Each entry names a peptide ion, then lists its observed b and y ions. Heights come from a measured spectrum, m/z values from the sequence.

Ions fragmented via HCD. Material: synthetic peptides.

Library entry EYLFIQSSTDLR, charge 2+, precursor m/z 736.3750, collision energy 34
175.119 47 y1
288.203 81 y2
293.113 100 b2
406.197 44 b3
504.278 6 y4
553.266 7 b4
591.310 18 y5
678.342 56 y6
806.400 97 y7
881.440 9 b7
919.484 90 y8
1066.553 71 y9
1179.637 22 y10

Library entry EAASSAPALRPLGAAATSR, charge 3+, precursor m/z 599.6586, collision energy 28
201.087 6 b2
272.124 2 b3
500.288 2 y10++
556.830 2 y11++
592.349 3 y12++
633.331 1 y7
640.875 100 y13++
676.394 24 y14++
719.910 29 y15++
763.426 27 y16++
798.944 23 y17++
834.463 1 y18++
843.468 2 y9

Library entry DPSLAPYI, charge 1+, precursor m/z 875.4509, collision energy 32
213.087 16 b2
295.165 49 y2
300.119 57 b3
392.218 100 y3
413.203 31 b4
463.255 22 y4
484.240 87 b5

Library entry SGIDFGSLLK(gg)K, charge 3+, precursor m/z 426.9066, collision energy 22
145.061 28 b2
147.113 12 y1
251.671 11 y3++
258.145 20 b3
308.213 14 y4++
351.729 12 y5++
373.172 19 b4
380.240 12 y6++
389.251 54 y2
453.774 37 y7++
502.335 100 y3
511.287 58 y8++
520.240 14 b5
567.830 37 y9++
577.262 13 b6
596.340 25 y10++
615.419 36 y4
664.294 29 b7
702.451 28 y5
759.472 49 y6
777.378 9 b8
906.541 9 y7
1021.568 10 y8

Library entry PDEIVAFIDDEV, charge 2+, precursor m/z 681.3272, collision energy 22
118.086 17 y1
247.129 9 y2
342.130 14 b3
455.214 37 b4
477.183 33 y4
554.282 64 b5
590.267 91 y5
625.319 66 b6
737.335 33 y6
772.388 100 b7
808.372 31 y7
885.472 34 b8
907.441 11 y8
1115.526 18 b10
1244.568 21 b11

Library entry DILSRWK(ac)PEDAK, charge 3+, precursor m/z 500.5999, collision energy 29
147.113 4 y1
218.150 14 y2
229.118 10 b2
333.177 3 y3
536.283 2 y8++
559.272 12 y5
579.799 26 y9++
636.341 100 y10++
915.457 1 y7

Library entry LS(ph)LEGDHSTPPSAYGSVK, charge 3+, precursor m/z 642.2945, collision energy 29
147.113 13 y1
281.090 7 b2
390.235 7 y4
404.714 9 y8++
453.240 100 y9++
460.181 3 b8++
553.298 9 y5
615.809 8 y12++
701.833 9 y14++
711.367 10 y7
766.355 11 y15++
808.420 44 y8
822.897 17 y16++
905.473 77 y9
1006.520 14 y10
1020.403 5 b9
1093.552 11 y11

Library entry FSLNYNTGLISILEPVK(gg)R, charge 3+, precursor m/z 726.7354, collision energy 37
175.119 14 y1
235.108 10 b2
307.193 16 y4++
348.192 2 b3
417.257 6 y2
462.235 3 b4
516.325 6 y3
613.378 100 y4
625.298 3 b5
742.421 42 y5
855.505 53 y6
897.410 5 b8
968.589 11 y7
1010.494 6 b9
1055.621 36 y8
1168.705 10 y9
1338.810 3 y11

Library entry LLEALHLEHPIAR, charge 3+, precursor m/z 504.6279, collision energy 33
175.119 21 y1
227.175 49 b2
228.650 24 y4++
246.156 11 y2
297.180 6 y5++
356.218 7 b3
359.240 8 y3
361.701 1 y6++
418.243 8 y7++
427.255 5 b4
456.293 71 y4
486.772 100 y8++
528.795 1 b9++
543.314 24 y9++
578.833 33 y10++
593.352 42 y5
643.354 66 y11++
677.398 4 b6
699.896 30 y12++
722.394 40 y6
835.478 41 y7
919.525 2 b8
972.537 14 y8
1085.621 1 y9
1156.659 1 y10

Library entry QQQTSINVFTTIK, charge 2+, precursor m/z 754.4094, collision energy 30
147.113 37 y1
257.124 59 b2
260.197 26 y2
361.245 35 y3
385.183 13 b3
462.292 51 y4
486.231 3 b4
609.361 77 y5
690.380 3 y12++
708.429 28 y6
822.472 100 y7
899.458 3 b8
935.556 52 y8
1022.588 91 y9
1123.636 80 y10
1251.694 47 y11
1379.753 2 y12